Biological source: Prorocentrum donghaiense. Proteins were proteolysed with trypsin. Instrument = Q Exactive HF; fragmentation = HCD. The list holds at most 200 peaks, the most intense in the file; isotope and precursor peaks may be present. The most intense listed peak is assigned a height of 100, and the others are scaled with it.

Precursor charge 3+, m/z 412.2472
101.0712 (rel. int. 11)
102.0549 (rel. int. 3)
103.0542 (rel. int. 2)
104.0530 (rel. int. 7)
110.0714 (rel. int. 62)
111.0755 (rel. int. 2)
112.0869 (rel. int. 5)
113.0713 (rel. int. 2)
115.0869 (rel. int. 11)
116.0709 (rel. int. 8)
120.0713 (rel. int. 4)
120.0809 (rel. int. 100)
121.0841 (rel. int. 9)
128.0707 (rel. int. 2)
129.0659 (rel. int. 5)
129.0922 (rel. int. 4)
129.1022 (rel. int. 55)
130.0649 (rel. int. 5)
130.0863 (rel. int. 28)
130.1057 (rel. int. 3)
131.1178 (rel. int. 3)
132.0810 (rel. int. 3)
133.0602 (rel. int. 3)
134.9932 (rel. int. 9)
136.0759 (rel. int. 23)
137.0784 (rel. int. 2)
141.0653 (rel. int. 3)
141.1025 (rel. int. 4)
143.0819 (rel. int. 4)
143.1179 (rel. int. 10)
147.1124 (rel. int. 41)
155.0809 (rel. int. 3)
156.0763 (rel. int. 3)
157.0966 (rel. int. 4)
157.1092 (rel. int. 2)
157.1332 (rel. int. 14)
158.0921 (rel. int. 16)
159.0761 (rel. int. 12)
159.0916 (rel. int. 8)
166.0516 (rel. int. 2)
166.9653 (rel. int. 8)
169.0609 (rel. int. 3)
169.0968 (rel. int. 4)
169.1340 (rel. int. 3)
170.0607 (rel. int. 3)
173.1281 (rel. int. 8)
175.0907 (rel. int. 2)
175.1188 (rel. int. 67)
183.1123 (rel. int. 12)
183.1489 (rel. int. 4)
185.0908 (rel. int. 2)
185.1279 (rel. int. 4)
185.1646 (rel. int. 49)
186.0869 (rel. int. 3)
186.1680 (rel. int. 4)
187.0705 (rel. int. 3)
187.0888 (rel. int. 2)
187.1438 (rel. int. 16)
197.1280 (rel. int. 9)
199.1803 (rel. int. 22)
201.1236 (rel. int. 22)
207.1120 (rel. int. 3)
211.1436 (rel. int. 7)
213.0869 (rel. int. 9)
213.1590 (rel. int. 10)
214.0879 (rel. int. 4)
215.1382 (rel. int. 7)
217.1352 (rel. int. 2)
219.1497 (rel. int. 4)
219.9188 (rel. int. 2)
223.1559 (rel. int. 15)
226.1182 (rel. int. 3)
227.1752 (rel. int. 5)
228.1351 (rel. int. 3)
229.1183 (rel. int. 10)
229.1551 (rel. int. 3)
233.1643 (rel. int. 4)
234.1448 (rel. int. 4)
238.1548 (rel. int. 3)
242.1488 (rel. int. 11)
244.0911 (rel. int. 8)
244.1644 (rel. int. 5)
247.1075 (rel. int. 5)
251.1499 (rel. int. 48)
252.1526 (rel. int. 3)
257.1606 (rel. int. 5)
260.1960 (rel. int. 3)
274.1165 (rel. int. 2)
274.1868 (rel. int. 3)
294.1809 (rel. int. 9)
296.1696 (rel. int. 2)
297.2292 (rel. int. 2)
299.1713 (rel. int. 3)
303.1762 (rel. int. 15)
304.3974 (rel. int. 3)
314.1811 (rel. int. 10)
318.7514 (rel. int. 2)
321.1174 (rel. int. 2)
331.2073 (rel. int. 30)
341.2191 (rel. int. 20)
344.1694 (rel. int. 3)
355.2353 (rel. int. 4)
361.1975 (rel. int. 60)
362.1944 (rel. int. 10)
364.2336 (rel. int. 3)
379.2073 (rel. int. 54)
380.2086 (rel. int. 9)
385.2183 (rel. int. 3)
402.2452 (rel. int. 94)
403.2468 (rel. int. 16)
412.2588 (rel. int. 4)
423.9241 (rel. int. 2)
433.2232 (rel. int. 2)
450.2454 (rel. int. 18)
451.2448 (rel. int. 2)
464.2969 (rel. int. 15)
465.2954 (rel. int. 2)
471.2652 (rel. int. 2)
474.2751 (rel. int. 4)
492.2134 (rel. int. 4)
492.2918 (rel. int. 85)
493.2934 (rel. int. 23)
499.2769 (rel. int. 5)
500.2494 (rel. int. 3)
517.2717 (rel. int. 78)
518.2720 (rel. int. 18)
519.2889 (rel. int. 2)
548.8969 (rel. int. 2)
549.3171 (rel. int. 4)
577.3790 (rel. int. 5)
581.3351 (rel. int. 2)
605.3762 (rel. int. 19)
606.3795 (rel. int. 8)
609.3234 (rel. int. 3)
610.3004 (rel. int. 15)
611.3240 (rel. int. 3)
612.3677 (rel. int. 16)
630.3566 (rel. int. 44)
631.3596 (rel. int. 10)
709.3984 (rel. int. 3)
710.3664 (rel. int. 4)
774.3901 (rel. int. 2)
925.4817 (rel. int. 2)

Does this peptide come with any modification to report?
Modifications to report: none.

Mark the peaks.
Q immonium	101.0712
H immonium	110.0714
H immonium iso1	111.0755
R-NH3 immonium	112.0869
int(AG)	129.0659
int(GV-CO)	129.1022
int(GV-CO) iso1	130.1057
int(GV)	157.0966
y1-H2O	157.1092
y1-NH3	158.0921
int(DA-CO)	159.0761
y1	175.1188
int(DA)	187.0705
int(IL-CO)	199.1803
int(LD-CO)	201.1236
a2	223.1559
int(IL)	227.1752
int(AGV)	228.1351
int(LD)	229.1183
int(LQ)	242.1488
int(DAG)	244.0911
b2	251.1499
b2 iso1	252.1526
y2-NH3	257.1606
y2	274.1868
y3-NH3	314.1811
y3	331.2073
int(LQI)	355.2353
b3-H2O	361.1975
b3	379.2073
b3 iso1	380.2086
y4-NH3	385.2183
y4	402.2452
y4 iso1	403.2468
a4	464.2969
b4	492.2918
b4 iso1	493.2934
y5-NH3	500.2494
y5	517.2717
y5 iso1	518.2720
a5	577.3790
b5	605.3762
b5 iso1	606.3795
y6	630.3566
y6 iso1	631.3596

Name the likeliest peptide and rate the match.
* HLQILLDAGVR, probability 0.99

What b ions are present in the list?
b2, b3, b4 and b5.